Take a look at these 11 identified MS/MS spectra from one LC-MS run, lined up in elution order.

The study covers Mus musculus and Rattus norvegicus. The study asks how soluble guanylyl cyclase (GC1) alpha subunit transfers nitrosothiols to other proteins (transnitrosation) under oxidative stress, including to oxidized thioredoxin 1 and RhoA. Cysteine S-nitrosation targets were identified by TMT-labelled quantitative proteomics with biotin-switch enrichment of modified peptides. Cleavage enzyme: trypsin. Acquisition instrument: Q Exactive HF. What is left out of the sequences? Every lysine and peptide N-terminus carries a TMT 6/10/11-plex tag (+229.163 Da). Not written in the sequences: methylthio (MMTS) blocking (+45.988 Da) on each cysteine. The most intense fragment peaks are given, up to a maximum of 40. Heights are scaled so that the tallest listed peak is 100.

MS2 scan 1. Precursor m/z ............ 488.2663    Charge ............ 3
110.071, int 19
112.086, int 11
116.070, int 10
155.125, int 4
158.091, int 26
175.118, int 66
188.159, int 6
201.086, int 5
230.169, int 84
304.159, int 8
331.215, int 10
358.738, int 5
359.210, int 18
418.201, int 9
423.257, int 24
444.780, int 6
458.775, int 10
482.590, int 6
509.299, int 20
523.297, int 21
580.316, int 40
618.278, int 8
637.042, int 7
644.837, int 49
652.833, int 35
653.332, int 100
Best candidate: EKEAENER
Match probability: 99%
Runners-up: none
Fragment annotation:
112.086	imm(R-NH3)
158.091	y1-NH3
175.118	y1
201.086	int EA
230.169	intact tag
304.159	y2
331.215	a1
358.738	b2^2+
359.210	b1
418.201	y3
423.257	b3^2+
458.775	b4^2+
482.590	prec-NH3^3+
523.297	b5^2+
580.316	b6^2+
618.278	y5
644.837	b7^2+

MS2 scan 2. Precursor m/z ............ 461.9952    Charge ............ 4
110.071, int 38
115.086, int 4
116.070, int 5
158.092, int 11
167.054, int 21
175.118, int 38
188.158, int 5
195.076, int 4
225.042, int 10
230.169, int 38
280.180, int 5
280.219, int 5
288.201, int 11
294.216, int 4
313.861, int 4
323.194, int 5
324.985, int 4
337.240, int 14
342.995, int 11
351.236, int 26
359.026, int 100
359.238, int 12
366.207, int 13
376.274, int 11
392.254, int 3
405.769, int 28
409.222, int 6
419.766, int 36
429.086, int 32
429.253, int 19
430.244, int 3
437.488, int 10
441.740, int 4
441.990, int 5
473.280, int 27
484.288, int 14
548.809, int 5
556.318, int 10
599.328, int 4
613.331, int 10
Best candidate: KNHEEEM(ox)NALR
Match probability: 99%
Runners-up: none
Fragment annotation:
110.071	imm(H)
158.092	y1-NH3
175.118	y1
230.169	intact tag
280.180	b3^3+
288.201	y2
294.216	b1^2+
323.194	b4^3+
351.236	b2^2+
359.238	y3
366.207	b5^3+
409.222	b6^3+
419.766	b3^2+
473.280	y4
484.288	b4^2+
548.809	b5^2+
556.318	y5-CH4SO
613.331	b6^2+

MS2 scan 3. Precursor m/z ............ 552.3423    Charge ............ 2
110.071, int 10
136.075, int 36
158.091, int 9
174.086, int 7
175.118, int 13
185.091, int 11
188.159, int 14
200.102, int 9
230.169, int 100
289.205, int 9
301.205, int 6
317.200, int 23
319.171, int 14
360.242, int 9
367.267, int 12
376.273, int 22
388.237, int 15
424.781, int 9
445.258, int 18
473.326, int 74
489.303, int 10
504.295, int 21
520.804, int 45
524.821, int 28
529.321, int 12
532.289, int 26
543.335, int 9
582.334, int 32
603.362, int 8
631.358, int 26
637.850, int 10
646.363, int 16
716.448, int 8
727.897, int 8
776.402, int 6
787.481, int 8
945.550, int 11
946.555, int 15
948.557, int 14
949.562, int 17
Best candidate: SAGSVPK
Match probability: 99%
Runners-up: none
Fragment annotation:
230.169	intact tag
289.205	a1
317.200	b1
360.242	a2
376.273	y1
388.237	b2
445.258	b3
473.326	y2
504.295	a4
532.289	b4
543.335	prec-H2O^2+
603.362	a5
631.358	b5
716.448	y5
787.481	y6

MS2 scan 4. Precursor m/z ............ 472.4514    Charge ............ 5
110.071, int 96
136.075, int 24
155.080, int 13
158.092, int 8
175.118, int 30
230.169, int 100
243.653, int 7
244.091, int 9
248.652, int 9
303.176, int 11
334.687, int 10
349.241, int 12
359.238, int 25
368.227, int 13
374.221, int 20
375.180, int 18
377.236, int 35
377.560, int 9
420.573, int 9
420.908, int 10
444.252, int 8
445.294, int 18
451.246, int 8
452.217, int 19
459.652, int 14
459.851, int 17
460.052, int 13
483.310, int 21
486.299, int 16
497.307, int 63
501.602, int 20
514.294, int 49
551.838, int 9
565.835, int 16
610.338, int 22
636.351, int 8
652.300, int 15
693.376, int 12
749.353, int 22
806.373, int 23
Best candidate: SGVYKHEAGDVM(ox)GGHAIR
Match probability: 99%
Runners-up: none
Fragment annotation:
110.071	imm(H)
136.075	imm(Y)
158.092	y1-NH3
175.118	y1
230.169	intact tag
244.091	int AGD
248.652	y4^2+
359.238	y3
374.221	b2
377.560	b6^3+
420.573	b7^3+
420.908	b7^3+ isotope
444.252	b8^3+
445.294	a3
459.652	prec-CH4SO^5+
459.851	prec-CH4SO^5+ isotope
460.052	prec-CH4SO^5+ 2nd isotope
497.307	b5^2+
501.602	b10^3+
565.835	b6^2+
610.338	y6
636.351	b4
693.376	y7-CH4SO

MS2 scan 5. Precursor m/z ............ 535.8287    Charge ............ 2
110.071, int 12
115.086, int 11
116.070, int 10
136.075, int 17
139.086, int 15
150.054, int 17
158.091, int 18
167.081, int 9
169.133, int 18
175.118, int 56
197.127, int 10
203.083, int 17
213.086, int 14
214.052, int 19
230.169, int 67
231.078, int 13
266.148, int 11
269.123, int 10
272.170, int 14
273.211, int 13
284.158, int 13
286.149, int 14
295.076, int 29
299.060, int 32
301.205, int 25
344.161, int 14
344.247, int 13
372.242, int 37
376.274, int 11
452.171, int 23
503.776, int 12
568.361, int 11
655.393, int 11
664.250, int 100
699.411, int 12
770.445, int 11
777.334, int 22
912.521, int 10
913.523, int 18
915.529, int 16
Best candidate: AAPVSIQR
Match probability: 95%
Runners-up: none
Fragment annotation:
158.091	y1-NH3
175.118	y1
230.169	intact tag
266.148	int PVS-H2O
273.211	a1
284.158	int PVS
286.149	y2-NH3
301.205	b1
344.247	a2
372.242	b2
568.361	b4
655.393	b5
699.411	y6
770.445	y7

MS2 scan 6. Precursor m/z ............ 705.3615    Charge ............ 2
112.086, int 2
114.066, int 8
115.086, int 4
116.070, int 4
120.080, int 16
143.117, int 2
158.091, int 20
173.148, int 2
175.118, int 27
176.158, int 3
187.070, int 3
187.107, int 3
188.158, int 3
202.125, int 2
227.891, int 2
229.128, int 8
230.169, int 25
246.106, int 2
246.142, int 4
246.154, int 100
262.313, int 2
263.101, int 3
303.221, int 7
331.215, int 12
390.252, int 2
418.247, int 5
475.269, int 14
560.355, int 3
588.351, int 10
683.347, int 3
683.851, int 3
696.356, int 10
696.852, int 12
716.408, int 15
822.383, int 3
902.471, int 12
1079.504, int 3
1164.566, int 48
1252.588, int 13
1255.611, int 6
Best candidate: TSGLQGEFDAR
Match probability: 99%
Runners-up: none
Fragment annotation:
112.086	imm(R-NH3)
120.080	imm(F)
158.091	y1-NH3
175.118	y1
187.070	int GE
229.128	y2-NH3
230.169	intact tag
246.154	y2
263.101	int FD
303.221	a1
331.215	b1
390.252	a2
418.247	b2
475.269	b3
560.355	a4
588.351	b4
696.356	prec-H2O^2+
696.852	prec-NH3^2+
716.408	b5
902.471	b7
1079.504	y10
1164.566	b9

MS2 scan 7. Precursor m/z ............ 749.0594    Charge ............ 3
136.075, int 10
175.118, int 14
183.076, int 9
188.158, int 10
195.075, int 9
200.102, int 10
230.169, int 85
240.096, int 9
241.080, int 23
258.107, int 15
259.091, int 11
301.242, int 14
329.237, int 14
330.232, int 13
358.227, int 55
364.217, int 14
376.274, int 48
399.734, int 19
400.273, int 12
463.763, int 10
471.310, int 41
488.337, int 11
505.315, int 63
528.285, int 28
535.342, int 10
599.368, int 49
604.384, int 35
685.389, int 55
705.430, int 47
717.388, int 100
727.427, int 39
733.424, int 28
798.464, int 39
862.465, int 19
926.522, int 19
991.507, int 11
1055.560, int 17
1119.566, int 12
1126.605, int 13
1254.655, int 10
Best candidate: QLQQAQEAGAEEEVEK
Match probability: 99%
Runners-up: none
Fragment annotation:
200.102	int QA
230.169	intact tag
240.096	int QE-H2O
241.080	int EE-H2O
258.107	int QE
259.091	int EE
330.232	a1
358.227	b1
376.274	y1
471.310	b2
505.315	y2
599.368	b3
604.384	y3
727.427	b4
733.424	y4
798.464	b5
862.465	y5
926.522	b6
991.507	y6
1055.560	b7
1119.566	y8
1126.605	b8
1254.655	b10

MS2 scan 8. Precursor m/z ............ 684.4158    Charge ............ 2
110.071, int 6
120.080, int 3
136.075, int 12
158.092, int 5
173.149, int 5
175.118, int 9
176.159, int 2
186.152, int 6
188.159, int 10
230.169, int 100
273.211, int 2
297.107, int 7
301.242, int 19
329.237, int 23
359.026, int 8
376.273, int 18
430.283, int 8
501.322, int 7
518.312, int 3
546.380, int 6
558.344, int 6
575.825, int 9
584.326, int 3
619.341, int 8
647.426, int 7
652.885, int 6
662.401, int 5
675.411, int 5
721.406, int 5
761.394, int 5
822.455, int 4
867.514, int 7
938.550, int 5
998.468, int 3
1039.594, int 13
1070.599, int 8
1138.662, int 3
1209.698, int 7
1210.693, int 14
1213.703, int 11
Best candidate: VTAGYTGIK
Match probability: 99%
Runners-up: none
Fragment annotation:
136.075	imm(Y)
230.169	intact tag
301.242	a1
329.237	b1
376.273	y1
430.283	b2
501.322	b3
546.380	y3
558.344	b4
647.426	y4
675.411	prec-H2O^2+
721.406	b5
822.455	b6
867.514	y6
938.550	y7
1039.594	y8

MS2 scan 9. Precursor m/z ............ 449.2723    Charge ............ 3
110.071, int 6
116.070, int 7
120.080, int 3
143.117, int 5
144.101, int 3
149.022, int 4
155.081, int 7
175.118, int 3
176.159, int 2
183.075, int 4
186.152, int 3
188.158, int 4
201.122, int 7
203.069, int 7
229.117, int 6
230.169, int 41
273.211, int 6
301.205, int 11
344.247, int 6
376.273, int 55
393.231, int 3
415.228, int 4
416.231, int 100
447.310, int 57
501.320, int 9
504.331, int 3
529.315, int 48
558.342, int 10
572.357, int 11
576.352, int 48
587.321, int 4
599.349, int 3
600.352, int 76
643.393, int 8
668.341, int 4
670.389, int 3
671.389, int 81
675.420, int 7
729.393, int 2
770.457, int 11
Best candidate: ADLAAVEAK
Match probability: 99%
Runners-up: none
Fragment annotation:
201.122	int DL-CO
229.117	int DL
230.169	intact tag
273.211	a1
301.205	b1
376.273	y1
416.231	b2
447.310	y2
501.320	a3
529.315	b3
558.342	y3-H2O
572.357	a4
576.352	y3
600.352	b4
643.393	a5
671.389	b5
675.420	y4
770.457	b6

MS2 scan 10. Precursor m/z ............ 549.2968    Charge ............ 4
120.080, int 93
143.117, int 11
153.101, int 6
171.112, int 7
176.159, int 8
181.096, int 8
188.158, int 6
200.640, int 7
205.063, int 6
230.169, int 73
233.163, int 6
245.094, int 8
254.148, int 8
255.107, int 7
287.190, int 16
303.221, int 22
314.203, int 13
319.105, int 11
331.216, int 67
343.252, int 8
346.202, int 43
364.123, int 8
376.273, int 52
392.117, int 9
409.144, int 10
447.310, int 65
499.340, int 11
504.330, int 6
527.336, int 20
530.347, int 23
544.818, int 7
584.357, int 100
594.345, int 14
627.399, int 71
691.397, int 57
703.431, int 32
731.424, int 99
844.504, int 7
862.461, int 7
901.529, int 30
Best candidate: TPVGFIGLGNM(ox)GNPM(ox)AK
Match probability: 99%
Runners-up: none
Fragment annotation:
120.080	imm(F)
143.117	int IG-CO
171.112	int IG
205.063	int M(ox)G
230.169	intact tag
245.094	int PM(ox)
254.148	int PVG
303.221	a1
314.203	y4-CH4SO^2+
319.105	int GNM(ox)
331.216	b1
346.202	y4^2+
376.273	y1
447.310	y2
499.340	a3
527.336	b3
530.347	y3-CH4SO
584.357	b4
594.345	y3
627.399	y4-CH4SO
691.397	y4
703.431	a5
731.424	b5
844.504	b6
862.461	y6
901.529	b7

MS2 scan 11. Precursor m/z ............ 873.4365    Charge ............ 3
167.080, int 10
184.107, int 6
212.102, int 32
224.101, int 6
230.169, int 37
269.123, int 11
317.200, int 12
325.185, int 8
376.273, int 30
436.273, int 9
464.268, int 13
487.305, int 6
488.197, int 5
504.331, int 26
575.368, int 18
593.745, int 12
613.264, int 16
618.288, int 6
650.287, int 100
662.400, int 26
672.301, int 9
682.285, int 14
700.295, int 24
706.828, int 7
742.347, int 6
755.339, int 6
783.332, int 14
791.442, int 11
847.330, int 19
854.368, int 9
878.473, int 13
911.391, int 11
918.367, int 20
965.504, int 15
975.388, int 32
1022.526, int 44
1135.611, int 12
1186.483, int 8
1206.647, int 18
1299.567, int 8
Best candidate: SFCSM(ox)AGPNLIAIGSSESAQK
Match probability: 99%
Runners-up: none
Fragment annotation:
184.107	int PN-CO
212.102	int PN
230.169	intact tag
269.123	int GPN
317.200	b1
325.185	int PNL
376.273	y1
436.273	a2
464.268	b2
487.305	y2-NH3
504.331	y2
575.368	y3
613.264	b3
662.400	y4
672.301	a4
682.285	b4-H2O
700.295	b4
783.332	b5-CH4SO
791.442	y5
847.330	b5
854.368	b6-CH4SO
878.473	y6
911.391	b7-CH4SO
918.367	b6
965.504	y7
975.388	b7
1022.526	y8
1135.611	y9
1186.483	b9
1206.647	y10
1299.567	b10